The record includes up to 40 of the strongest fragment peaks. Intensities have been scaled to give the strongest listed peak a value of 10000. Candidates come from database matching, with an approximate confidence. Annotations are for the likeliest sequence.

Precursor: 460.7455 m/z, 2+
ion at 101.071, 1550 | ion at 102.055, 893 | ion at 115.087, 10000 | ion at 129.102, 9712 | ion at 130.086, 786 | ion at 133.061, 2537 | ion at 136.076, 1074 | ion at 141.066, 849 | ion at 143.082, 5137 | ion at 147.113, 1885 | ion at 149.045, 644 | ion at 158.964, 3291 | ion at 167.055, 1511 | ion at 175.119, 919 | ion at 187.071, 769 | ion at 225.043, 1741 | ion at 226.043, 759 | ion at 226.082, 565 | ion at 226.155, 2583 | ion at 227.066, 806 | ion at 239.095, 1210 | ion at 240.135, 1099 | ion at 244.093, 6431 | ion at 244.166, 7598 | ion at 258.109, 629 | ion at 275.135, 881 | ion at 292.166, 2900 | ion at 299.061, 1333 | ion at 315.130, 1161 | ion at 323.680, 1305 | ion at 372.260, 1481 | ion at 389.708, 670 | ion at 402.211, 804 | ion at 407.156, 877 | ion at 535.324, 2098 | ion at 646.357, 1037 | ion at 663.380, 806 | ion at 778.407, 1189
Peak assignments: 115.087: a2 | 129.102: y1-H2O | 244.166: y2 | 244.093: internal DQ | 143.082: b2 | 292.166: internal YK | 226.155: y2-H2O | 535.324: y4 | 147.113: y1 | 101.071: immonium Q | 372.260: y3 | 323.680: y5-NH3^2 | 778.407: y6 | 315.130: internal ADQ | 136.076: immonium Y | 646.357: y5-NH3 | 407.156: internal DQY | 663.380: y5 | 130.086: y1-NH3 | 187.071: internal AD | 389.708: y6^2 | 258.109: b3
Possible peptides:
  AADQYKPK (prob. 0.99)
Modifications: none; Formula: C41H65N11O13; Monoisotopic mass: 919.4763 Da; Share of listed intensity explained: 76%; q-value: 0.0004; Neutral mass: 919.476 Da; Order not fixed by the main ion series: none

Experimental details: Derived from Rattus norvegicus. The sample: method: nanoLC-MS/MS, data-dependent acquisition, label-free. Digested with trypsin.